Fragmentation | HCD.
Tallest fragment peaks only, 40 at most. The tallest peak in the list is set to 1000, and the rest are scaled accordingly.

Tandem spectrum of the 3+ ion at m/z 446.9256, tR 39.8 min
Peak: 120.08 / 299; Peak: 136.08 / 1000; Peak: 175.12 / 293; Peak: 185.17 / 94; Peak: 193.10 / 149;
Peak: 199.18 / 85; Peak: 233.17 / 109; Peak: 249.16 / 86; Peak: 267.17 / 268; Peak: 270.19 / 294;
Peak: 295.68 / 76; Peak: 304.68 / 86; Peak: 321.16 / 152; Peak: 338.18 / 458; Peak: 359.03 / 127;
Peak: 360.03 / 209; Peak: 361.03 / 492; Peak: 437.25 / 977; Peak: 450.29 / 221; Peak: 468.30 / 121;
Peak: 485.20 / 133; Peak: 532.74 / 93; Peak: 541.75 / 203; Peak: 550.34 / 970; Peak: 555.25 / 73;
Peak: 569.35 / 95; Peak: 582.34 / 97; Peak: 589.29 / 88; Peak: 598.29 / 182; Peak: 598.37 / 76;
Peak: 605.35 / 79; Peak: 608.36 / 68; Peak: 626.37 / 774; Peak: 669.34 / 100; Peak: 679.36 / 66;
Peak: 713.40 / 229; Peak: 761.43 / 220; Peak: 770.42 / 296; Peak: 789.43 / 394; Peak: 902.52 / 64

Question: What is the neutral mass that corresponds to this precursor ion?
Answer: Take the m/z, subtract 1.00728, multiply what remains by 3, and you get 1337.755 Da.

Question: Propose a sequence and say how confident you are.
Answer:
- RLPTTGYLVYR 0.99

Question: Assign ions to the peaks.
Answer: 136.08 Y immonium, 175.12 y1, 270.19 b2, 304.68 b6-H2O++, 321.16 y2-NH3, 338.18 y2, 437.25 y3, 450.29 b4-H2O, 468.30 b4, 550.34 y4, 569.35 b5, 598.37 a6, 608.36 b6-H2O, 626.37 b6, 713.40 y5, 761.43 a7, 770.42 y6, 789.43 b7, 902.52 b8